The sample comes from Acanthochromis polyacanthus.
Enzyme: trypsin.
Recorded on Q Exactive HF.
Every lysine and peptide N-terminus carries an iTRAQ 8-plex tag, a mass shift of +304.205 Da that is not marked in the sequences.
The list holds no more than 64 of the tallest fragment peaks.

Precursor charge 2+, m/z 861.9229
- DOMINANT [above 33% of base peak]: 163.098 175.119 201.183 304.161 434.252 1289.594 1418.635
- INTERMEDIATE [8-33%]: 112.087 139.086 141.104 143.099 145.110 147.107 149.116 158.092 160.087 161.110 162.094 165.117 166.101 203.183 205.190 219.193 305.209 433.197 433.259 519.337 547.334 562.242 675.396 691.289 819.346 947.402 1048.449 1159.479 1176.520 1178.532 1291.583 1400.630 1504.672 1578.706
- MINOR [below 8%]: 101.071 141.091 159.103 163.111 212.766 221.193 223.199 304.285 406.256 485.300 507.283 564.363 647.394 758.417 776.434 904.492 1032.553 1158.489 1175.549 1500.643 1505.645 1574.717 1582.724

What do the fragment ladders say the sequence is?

Precursor m/z 861.9229, charge 2+, neutral mass 1721.831 Da.

The y series goes from the C-terminus, and its starting value is water plus a proton (19.018):
y1 175.119: +156.101 = R
y2 304.161: +129.042 = E
y3 433.197: +129.036 = E
y4 562.242: +129.045 = E
y5 691.289: +129.047 = E
y6 819.346: +128.057 = Q
y7 947.402: +128.056 = Q
y8 1048.449: +101.047 = T
y9 1176.520: +128.071 = Q
y10 1289.594: +113.074 = L/I
Delta mass, final y ion to intact peptide (MH+): 433.24 = E with the terminal +304.21

b series, N-terminal end first, starting from the mass of a proton (1.007):
b1 434.252: +433.245 = E with the terminal +304.21
b2 547.334: +113.082 = L/I
b3 675.396: +128.062 = Q
b4 776.434: +101.038 = T
b5 904.492: +128.058 = Q
b6 1032.553: +128.061 = Q

The spectrum is assigned to ELQTQQEEEER, calculated mass 1721.837 Da. Note that the steps do not separate L from I.

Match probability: 99%
Identified fragments:
101.071  immonium Q
112.087  immonium R-NH3
158.092  y1-NH3+
175.119  y1+
304.161  y2+
305.209  intact tag
406.256  a1+
433.197  y3+
434.252  b1+
519.337  a2+
547.334  b2+
562.242  y4+
647.394  a3+
675.396  b3+
691.289  y5+
776.434  b4+
819.346  y6+
904.492  b5+
947.402  y7+
1032.553  b6+
1048.449  y8+
1158.489  y9-H2O+
1159.479  y9-NH3+
1176.520  y9+
1289.594  y10+